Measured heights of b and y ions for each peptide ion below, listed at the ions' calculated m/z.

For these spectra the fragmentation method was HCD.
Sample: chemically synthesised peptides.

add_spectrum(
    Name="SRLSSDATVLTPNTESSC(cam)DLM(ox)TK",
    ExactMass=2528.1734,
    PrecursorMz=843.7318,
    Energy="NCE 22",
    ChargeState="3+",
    mz=[147.113, 248.160, 359.180, 395.196, 409.704, 459.238, 508.280, 515.780, 566.304, 594.250, 623.307, 646.315, 699.797, 717.353, 722.376, 750.321, 783.338, 786.897, 806.863, 818.400, 830.413, 856.398, 870.370, 917.469, 957.402, 1030.553, 1086.444, 1131.600, 1187.492, 1301.535, 1342.696, 1398.588, 1499.635, 1612.719],
    intensity=[2, 5, 1, 5, 4, 20, 4, 28, 50, 2, 3, 1, 100, 3, 4, 22, 4, 3, 4, 13, 2, 3, 7, 29, 14, 19, 7, 48, 3, 3, 1, 48, 8, 2],
    ion=["y1", "y2", "b7++", "y3", "b8++", "b9++", "y4", "b10++", "b11++", "y10++", "y5", "b6", "y12++", "b7", "b14++", "y13++", "y6", "b15++", "y14++", "b8", "b16++", "y15++", "y7", "b9", "y8", "b10", "y9", "b11", "y10", "y11", "b13", "y12", "y13", "y14"]
)

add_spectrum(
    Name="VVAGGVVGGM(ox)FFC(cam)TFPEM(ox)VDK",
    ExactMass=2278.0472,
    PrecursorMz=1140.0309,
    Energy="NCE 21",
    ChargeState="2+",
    mz=[199.144, 262.140, 327.203, 361.208, 384.224, 483.293, 508.244, 582.361, 639.382, 696.404, 734.339, 843.439, 881.407, 898.888, 948.422, 982.455, 990.508, 1005.444, 1040.963, 1137.576, 1142.486, 1289.554, 1398.654, 1436.622, 1545.723, 1583.658, 1640.679, 1697.701, 1796.769],
    intensity=[3, 9, 3, 7, 24, 57, 8, 40, 14, 7, 100, 10, 17, 10, 3, 11, 10, 20, 27, 9, 17, 12, 5, 11, 17, 5, 9, 30, 15],
    ion=["b2", "y2", "b4", "y3", "b5", "b6", "y4", "b7", "b8", "b9", "y6", "b10", "y7", "y15++", "y16++", "y8", "b11", "y18++", "y19++", "b12", "y9", "y10", "b14", "y11", "b15", "y12", "y13", "y14", "y15"]
)

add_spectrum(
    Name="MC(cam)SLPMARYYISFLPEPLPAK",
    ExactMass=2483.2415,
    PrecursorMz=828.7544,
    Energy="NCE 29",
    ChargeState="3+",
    mz=[147.113, 218.150, 292.078, 315.203, 376.221, 379.110, 428.287, 432.763, 492.194, 525.340, 555.748, 637.280, 654.382, 693.822, 737.338, 751.435, 847.469, 864.519, 882.988, 947.426, 948.508, 997.034, 1011.587, 1053.576, 1097.092, 1098.619, 1110.489, 1177.108, 1211.703, 1273.553, 1386.637, 1473.669, 1537.830, 1620.737, 1733.821],
    intensity=[6, 3, 36, 66, 15, 31, 3, 3, 6, 46, 2, 6, 3, 2, 5, 96, 2, 16, 3, 2, 5, 100, 10, 11, 50, 26, 3, 10, 5, 5, 4, 3, 1, 4, 5],
    ion=["y1", "y2", "b2", "y3", "y7++", "b3", "y4", "y8++", "b4", "y5", "b9++", "b10++", "y6", "b11++", "b12++", "y7", "y14++", "y8", "y15++", "b8", "y16++", "y17++", "y9", "y18++", "y19++", "y10", "b9", "y20++", "y11", "b10", "b11", "b12", "y13", "b13", "b14"]
)

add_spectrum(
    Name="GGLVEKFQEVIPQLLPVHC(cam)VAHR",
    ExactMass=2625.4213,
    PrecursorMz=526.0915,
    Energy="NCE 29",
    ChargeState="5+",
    mz=[115.050, 175.119, 228.134, 312.178, 325.836, 327.203, 363.531, 383.215, 390.190, 439.724, 476.263, 482.283, 488.251, 494.759, 544.293, 544.793, 600.835, 601.335, 642.314, 665.364, 713.390, 713.890, 731.409, 769.932, 770.432, 772.424, 779.373, 859.467, 878.441, 975.494, 988.510, 1087.578, 1088.578, 1200.662, 1201.662],
    intensity=[2, 9, 15, 4, 6, 4, 3, 6, 39, 5, 39, 7, 100, 7, 10, 31, 5, 18, 19, 4, 4, 30, 4, 2, 3, 2, 15, 2, 2, 19, 8, 10, 9, 16, 11],
    ion=["b2", "y1", "b3", "y2", "y8+++", "b4", "y9+++", "y3", "y6++", "y7++", "y12+++", "y4", "y8++", "b9++", "b10++", "y9++", "b11++", "y10++", "y5", "y11++", "b13++", "y12++", "b7", "b14++", "y13++", "b21+++", "y6", "b8", "y7", "y8", "b9", "b10", "y9", "b11", "y10"]
)

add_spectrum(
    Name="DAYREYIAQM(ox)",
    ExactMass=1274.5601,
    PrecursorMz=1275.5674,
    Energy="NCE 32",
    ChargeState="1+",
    mz=[506.236, 635.278, 770.339, 798.342, 911.426, 982.463, 1110.521, 1160.541],
    intensity=[36, 24, 73, 21, 22, 27, 100, 51],
    ion=["b4", "b5", "y6", "b6", "b7", "b8", "b9", "y9"]
)